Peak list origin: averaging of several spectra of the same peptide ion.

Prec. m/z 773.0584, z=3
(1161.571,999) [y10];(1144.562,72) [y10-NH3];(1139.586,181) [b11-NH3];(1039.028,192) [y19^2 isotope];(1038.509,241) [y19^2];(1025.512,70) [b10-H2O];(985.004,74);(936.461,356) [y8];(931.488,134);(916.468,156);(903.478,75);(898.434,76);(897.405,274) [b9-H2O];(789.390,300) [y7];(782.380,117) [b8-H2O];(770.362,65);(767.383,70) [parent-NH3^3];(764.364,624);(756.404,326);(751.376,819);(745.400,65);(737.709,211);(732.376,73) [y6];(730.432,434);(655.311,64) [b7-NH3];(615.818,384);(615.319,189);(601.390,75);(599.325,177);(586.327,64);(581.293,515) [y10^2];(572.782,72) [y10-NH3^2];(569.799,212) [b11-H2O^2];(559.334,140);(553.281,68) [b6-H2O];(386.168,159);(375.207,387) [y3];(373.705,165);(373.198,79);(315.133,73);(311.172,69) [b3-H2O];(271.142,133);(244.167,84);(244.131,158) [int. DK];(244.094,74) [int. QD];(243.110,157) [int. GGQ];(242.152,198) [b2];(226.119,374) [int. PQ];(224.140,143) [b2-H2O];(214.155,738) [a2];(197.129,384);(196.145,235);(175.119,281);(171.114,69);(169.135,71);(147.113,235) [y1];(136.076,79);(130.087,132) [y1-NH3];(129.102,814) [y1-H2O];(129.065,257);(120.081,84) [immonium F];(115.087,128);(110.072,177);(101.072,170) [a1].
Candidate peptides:
1) QISGGQTQDKIPQFGQQTPMK (prob. 0.90)
Mods: none; Chemical formula: C99H161N29O33S; Calculated monoisotopic mass: 2316.1532 Da; Matched intensity: 54%

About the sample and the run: The sample originates from Escherichia coli. Fragmentation used: HCD.